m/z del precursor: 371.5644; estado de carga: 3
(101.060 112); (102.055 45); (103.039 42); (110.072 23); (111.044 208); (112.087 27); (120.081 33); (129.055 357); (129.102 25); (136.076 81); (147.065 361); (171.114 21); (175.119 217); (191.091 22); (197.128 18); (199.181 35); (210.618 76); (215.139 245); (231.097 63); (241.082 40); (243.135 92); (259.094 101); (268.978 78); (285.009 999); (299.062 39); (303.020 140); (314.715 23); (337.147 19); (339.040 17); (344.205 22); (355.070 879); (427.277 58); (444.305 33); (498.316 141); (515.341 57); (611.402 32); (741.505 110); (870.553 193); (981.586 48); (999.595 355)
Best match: IEELIAIRR
Match confidence: 99%
Competing matches: n/a
Modified residues: none
Monoisotopic mass: 1111.6713 Da
Cleavages seen: 7 of 8
Protein: N-acetyldiaminopimelate deacetylase (ykuR, O34916)
Position in protein: 3-11
Protein's organism: Bacillus subtilis
Neutral mass: 1111.671 Da
Order not shown by the fragments: I7-R8
Fragment annotation: 999.595: y8; 215.139: a2; 175.119: y1; 870.553: y7; 498.316: y4-17; 741.505: y6; 243.135: b2; 427.277: y3-17; 515.341: y4; 981.586: y8-18; 102.055: immonium E; 444.305: y3; 611.402: y5-17; 112.087: immonium R-17; 314.715: y5^2

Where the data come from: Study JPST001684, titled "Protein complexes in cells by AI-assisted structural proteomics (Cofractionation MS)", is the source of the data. Sample: Bacillus subtilis subsp. subtilis str. 168. Sample conditions: strain: 168. Proteolysis was carried out with trypsin. Tandem mass spectra were obtained on Q Exactive.